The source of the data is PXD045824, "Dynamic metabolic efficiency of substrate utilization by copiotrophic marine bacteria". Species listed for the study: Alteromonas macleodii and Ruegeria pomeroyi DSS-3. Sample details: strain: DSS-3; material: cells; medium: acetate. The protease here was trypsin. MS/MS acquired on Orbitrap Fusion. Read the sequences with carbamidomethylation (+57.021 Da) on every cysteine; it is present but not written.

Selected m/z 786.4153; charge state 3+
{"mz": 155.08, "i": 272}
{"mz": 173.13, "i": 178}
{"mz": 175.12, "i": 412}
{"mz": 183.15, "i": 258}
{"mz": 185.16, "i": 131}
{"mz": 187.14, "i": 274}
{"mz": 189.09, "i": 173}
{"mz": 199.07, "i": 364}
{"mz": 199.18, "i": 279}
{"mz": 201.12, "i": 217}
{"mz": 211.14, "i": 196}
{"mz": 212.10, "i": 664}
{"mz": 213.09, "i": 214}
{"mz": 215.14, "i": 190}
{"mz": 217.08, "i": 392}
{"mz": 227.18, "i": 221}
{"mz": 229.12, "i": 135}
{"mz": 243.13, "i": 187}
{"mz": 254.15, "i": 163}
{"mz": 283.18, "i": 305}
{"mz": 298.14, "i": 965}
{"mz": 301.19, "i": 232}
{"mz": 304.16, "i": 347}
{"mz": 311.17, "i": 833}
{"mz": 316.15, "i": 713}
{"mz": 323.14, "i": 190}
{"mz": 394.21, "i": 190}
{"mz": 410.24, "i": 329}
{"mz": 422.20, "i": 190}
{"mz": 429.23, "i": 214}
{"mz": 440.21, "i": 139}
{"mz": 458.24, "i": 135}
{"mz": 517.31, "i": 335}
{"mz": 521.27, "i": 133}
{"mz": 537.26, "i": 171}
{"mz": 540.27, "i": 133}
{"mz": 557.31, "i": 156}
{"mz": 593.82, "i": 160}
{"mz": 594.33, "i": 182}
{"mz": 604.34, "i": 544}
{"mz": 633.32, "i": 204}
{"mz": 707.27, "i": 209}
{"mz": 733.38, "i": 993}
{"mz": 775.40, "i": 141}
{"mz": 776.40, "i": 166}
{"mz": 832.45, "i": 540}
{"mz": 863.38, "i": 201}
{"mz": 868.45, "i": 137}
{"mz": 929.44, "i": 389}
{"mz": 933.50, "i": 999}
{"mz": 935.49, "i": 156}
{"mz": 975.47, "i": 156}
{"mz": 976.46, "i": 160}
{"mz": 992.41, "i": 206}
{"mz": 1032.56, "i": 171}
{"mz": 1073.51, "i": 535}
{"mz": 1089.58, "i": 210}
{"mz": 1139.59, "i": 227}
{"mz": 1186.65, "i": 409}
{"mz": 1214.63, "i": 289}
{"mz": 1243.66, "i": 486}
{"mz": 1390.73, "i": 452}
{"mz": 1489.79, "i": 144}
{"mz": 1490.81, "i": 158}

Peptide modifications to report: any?
No reportable modification.

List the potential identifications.
DTVIEPNVVFGPGVTVESGATIR, probability 99%

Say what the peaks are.
y1 +R	175.12
y5	517.31
y6 +S	604.34
y7 +E	733.38
y8 +V	832.45
y9 +T	933.50
y10 +V	1032.56
y11 +G	1089.58
y12 +P	1186.65
y12 2+	593.82
y13 +G	1243.66
y14 +F	1390.73
y15 +V	1489.79
b2 +DT	217.08
b3 +V	316.15
b4 +I	429.23
b8	868.45
b2-H2O	199.07
b3-H2O	298.14
b5-H2O	540.27
a2	189.09
internal-GP	155.08
internal-TV-CO	173.13
internal-TI-CO	187.14
internal-TV	201.12
internal-PN	212.10
internal-TI	215.14
internal-VE	229.12
internal-IE	243.13
internal-PGV	254.15
internal-PNV	311.17
internal-PNVV	410.24
internal-EPNV	440.21
internal-PNVVF	557.31
y12 2+ isotope	594.33
Likely co-fragmented peptide: GRNPELFDPLFPDTSDIGSPGK (3+, m/z 787.06): y3 301.19, b8 929.44, y10 976.46, y11 1073.51, b10 1139.59